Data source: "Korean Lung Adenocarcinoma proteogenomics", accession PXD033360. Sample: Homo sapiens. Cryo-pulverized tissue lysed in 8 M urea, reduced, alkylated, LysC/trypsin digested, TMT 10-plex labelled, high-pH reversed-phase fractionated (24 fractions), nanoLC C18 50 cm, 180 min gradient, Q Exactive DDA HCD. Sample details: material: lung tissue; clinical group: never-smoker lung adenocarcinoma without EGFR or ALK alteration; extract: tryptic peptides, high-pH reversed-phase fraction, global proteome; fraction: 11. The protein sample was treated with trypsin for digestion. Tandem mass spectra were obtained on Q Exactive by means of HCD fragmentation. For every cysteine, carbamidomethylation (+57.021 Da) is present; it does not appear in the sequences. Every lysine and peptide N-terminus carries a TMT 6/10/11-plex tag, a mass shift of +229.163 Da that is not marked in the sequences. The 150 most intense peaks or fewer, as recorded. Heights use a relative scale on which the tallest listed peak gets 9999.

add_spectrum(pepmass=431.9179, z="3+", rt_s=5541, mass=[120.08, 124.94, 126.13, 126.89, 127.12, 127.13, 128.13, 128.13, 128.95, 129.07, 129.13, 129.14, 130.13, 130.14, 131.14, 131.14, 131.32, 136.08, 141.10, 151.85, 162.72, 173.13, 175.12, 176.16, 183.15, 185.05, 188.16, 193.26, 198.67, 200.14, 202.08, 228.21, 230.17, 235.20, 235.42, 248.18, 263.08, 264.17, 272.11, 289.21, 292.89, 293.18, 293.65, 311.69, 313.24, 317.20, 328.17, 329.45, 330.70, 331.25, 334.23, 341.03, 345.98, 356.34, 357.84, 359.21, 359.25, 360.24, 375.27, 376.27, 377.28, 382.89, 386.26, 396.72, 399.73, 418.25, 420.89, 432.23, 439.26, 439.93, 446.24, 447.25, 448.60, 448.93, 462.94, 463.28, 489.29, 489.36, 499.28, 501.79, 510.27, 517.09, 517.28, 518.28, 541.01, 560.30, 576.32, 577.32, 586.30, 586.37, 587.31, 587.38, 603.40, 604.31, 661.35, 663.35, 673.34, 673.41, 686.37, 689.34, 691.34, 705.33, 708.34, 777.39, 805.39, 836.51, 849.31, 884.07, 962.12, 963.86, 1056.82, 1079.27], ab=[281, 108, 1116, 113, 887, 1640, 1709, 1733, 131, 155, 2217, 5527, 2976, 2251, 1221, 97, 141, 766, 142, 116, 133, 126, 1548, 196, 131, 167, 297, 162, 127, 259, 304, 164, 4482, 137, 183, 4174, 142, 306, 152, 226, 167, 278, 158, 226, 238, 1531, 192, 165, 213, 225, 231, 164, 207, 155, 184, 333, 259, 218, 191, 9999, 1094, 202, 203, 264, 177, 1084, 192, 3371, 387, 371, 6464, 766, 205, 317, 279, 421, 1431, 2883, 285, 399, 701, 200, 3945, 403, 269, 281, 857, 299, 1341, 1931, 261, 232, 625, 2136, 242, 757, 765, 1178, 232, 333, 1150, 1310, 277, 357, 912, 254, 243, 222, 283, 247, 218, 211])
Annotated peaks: y1+ at 376.27, b2+ at 446.24, reporter at 129.14, cleaved tag at 230.17, b3+ at 517.28, reporter at 130.13, y2+ at 489.36, reporter at 130.14, reporter at 129.13, b4+ at 604.31, y3-NH3+ at 586.37, reporter at 128.13, reporter at 128.13, reporter at 127.13, b1+ at 317.20, a3+ at 489.29, b4-H2O+ at 586.30, reporter at 131.14, y4-NH3+ at 673.41, b5+ at 691.34, reporter at 126.13, y1+ 13C at 377.28, a2+ at 418.25, b6+ at 805.39, reporter at 127.12, a4+ at 576.32, b2+ 13C at 447.25, b5-H2O+ at 673.34, a5+ at 663.35, y3+ at 603.40, b3+ 13C at 518.28, a6+ at 777.39, internal SN at 202.08, a4+ 13C at 577.32, b4-H2O+ 13C at 587.31, y1-NH3+ at 359.25, y3-NH3+ 13C at 587.38, a1+ at 289.21, reporter at 131.14
Sequence: SEASSNLK
Conf.: 99%
PTMs: only the fixed ones
Chemical formula: C49[13C]8H98N12[15N]2O19
Precursor error: -1.8 ppm
Intensity explained: 72%
Backbone bonds with an ion: 7 of 7
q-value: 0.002
Species: Homo sapiens
Order not fixed by the main ion series: none